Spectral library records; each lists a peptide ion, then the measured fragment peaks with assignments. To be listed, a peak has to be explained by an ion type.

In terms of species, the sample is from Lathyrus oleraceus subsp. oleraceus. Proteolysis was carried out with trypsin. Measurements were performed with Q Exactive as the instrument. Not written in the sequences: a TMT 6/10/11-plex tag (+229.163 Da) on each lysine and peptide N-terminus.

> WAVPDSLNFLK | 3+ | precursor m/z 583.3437
586.3549 / 100 <b3>, 487.2865 / 85 <b2>, 376.2755 / 69 <y1>, 489.3597 / 50 <y2>, 230.1701 / 39 <cleaved tag>,
798.4343 / 33 <b5>, 416.2493 / 28 <b1>, 120.0810 / 24 <imm(F)>, 885.4665 / 20 <b6>, 636.4279 / 17 <y3>,
558.3600 / 16 <a3>, 867.4556 / 15 <b6-H2O>, 213.0869 / 14 <int PD>, 750.4717 / 14 <y4>, 282.1083 / 14 <int PDS-H2O>,
300.1189 / 10 <int PDS>, 459.2915 / 9 <a2>, 234.1236 / 8 <int NF-CO>, 733.4438 / 7 <y4-NH3>, 388.2544 / 7 <a1>,
173.1285 / 5 <int SL-CO>, 185.0921 / 4 <int PD-CO>, 857.4711 / 3 <a6>, 262.1184 / 3 <int NF>, 228.1341 / 3 <int LN>,
169.1336 / 2 <int VP-CO>, 201.1234 / 2 <int SL>, 1112.5928 / 2 <b8>, 527.2463 / 2 <int PDSLN>, 359.2491 / 1 <y1-NH3>,
998.5477 / 1 <b7>, 203.0665 / 1 <int DS>, 970.5554 / 1 <a7>, 375.2026 / 1 <int LNF>, 197.1286 / 1 <int VP>
Match probability: 0.99

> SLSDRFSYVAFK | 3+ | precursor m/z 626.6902
230.1701 / 100 <cleaved tag>, 1878.0505 / 72 <p>, 594.3808 / 59 <y3>, 376.2752 / 54 <y1>, 136.0757 / 46 <imm(Y)>,
120.0809 / 41 <imm(F)>, 632.3467 / 40 <b4>, 771.4189 / 39 <b5-NH3>, 523.3443 / 38 <y2>, 1157.6115 / 25 <a8>,
1246.7145 / 23 <y8>, 317.2017 / 23 <b1>, 1005.5178 / 22 <b7-NH3>, 1090.6019 / 19 <y7>, 918.4879 / 18 <b6-NH3>,
517.3176 / 17 <b3>, 1256.6803 / 17 <a9>, 1185.6112 / 16 <b8>, 693.4480 / 14 <y4>, 788.4474 / 13 <b5>,
1284.6764 / 13 <b9>, 430.2844 / 12 <b2>, 760.4510 / 12 <a5>, 943.5438 / 9 <y6>, 289.2076 / 7 <a1>,
402.2916 / 6 <a2>, 1168.5839 / 5 <b8-NH3>, 112.0872 / 5 <imm(R-NH3)>, 856.5138 / 4 <y5>, 412.2753 / 4 <b2-H2O>,
459.7481 / 3 <b6-NH3^2+>
Match probability: 0.99

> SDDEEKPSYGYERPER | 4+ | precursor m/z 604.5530
2415.1799 / 100 <p>, 230.1702 / 95 <cleaved tag>, 547.2562 / 69 <b3>, 1162.5990 / 54 <b6>, 175.1190 / 51 <y1>,
136.0758 / 44 <imm(Y)>, 1253.6002 / 38 <y10>, 401.2144 / 37 <y3>, 1134.6046 / 35 <a6>, 676.2986 / 32 <b4>,
1236.5638 / 31 <y10-NH3>, 805.3417 / 28 <b5>, 1868.9321 / 28 <y13>, 889.4161 / 24 <y7-NH3>, 432.2290 / 23 <b2>,
557.3163 / 23 <y4>, 1566.7681 / 18 <b10>, 1346.6821 / 15 <b8>, 1318.6877 / 15 <a8>, 1983.9663 / 15 <y14>,
777.3469 / 14 <a5>, 1139.5118 / 13 <y9-NH3>, 1610.8528 / 13 <y11>, 384.1872 / 13 <y3-NH3>, 540.2894 / 12 <y4-NH3>,
669.3337 / 11 <y5-NH3>, 112.0869 / 11 <imm(R-NH3)>, 648.3041 / 10 <a4>, 1328.6750 / 8 <b8-H2O>, 832.3939 / 6 <y6-NH3>,
158.0930 / 6 <y1-NH3>, 383.2040 / 6 <y3-H2O>, 317.2019 / 6 <b1>, 289.2073 / 5 <a1>, 1858.8744 / 5 <b12>,
856.9120 / 4 <b11-NH3^2+>, 906.4416 / 4 <y7>
Match probability: 0.99

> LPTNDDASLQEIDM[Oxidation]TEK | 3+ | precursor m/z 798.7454
343.2542 / 100 <b1>, 230.1703 / 88 <cleaved tag>, 885.4515 / 82 <b6>, 1025.5107 / 66 <b8-H2O>, 1043.5216 / 62 <b8>,
804.4299 / 62 <y5-CH4SO>, 376.2757 / 59 <y1>, 505.3187 / 48 <y2>, 606.3662 / 45 <y3>, 689.4030 / 44 <y4-CH4SO>,
770.4221 / 38 <b5>, 315.2594 / 35 <a1>, 956.4891 / 31 <b7>, 541.3544 / 24 <b3>, 917.5146 / 23 <y6-CH4SO>,
868.4276 / 19 <y5>, 655.3978 / 18 <b4>, 258.1086 / 18 <int QE>, 543.2053 / 16 <int PTNDD>, 1015.5260 / 13 <a8>,
753.4003 / 13 <y4>, 173.1286 / 12 <int SL-CO>, 1156.6011 / 12 <b9>, 867.4409 / 12 <b6-H2O>, 1046.5568 / 11 <y7-CH4SO>,
201.1236 / 11 <int SL>, 242.1500 / 11 <int LQ>, 850.4185 / 9 <y5-H2O>, 523.3450 / 9 <b3-H2O>, 637.3853 / 9 <b4-H2O>,
1138.5975 / 9 <b9-H2O>, 240.0979 / 9 <int QE-H2O>, 513.3604 / 7 <a3>, 263.0699 / 7 <int DM[Oxidation]>, 1128.6143 / 6 <a9>,
588.3578 / 5 <y3-H2O>, 1174.6205 / 5 <y8-CH4SO>, 487.3093 / 5 <y2-H2O>, 428.1761 / 5 <int PTND>, 440.3078 / 4 <b2>,
928.4965 / 4 <a7>, 1284.6676 / 4 <b10>, 345.1045 / 4 <int NDD>, 231.0613 / 4 <int DD>, 229.1182 / 4 <int ID>,
371.1922 / 4 <int LQE>, 230.0775 / 3 <int ND>
Match probability: 0.99